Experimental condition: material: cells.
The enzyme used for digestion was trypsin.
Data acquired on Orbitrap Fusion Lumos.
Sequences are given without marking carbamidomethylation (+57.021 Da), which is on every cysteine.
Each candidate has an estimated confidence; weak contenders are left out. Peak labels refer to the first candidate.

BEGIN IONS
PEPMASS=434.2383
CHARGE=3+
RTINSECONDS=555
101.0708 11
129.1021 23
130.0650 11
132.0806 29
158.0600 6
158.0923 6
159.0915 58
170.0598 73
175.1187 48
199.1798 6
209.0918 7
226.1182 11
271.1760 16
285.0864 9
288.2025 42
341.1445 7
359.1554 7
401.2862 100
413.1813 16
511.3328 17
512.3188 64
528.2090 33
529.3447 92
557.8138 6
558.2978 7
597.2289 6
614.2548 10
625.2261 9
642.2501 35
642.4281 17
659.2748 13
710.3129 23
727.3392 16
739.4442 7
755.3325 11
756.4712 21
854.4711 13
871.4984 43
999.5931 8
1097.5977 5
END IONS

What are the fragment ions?
  175.1187 y1
  288.2025 y2
  401.2862 y3
  529.3447 y4
  642.4281 y5
  756.4712 y6
  871.4984 y7
  999.5931 y8
  557.8138 y9++
  659.2748 b5
  158.0923 y1-NH3
  271.1760 y2-NH3
  511.3328 y4-H2O
  512.3188 y4-NH3
  739.4442 y6-NH3
  854.4711 y7-NH3
  1097.5977 y9-NH3
  413.1813 b3-NH3
  528.2090 b4-NH3
  642.2501 b5-NH3
  755.3325 b6-NH3
  359.1554 internal-DKD
  101.0708 Imm-Q
  159.0915 Imm-W

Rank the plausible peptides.
WDKDNLQILR
Chance of being right: 99%

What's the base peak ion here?
The signal at m/z 401.2862 is annotated y3: the last 3 residues (ILR), charge 1+.

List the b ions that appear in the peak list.
b5.

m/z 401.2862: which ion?
The signal at m/z 401.2862 corresponds to y3, namely the last 3 residues (ILR), charge 1+.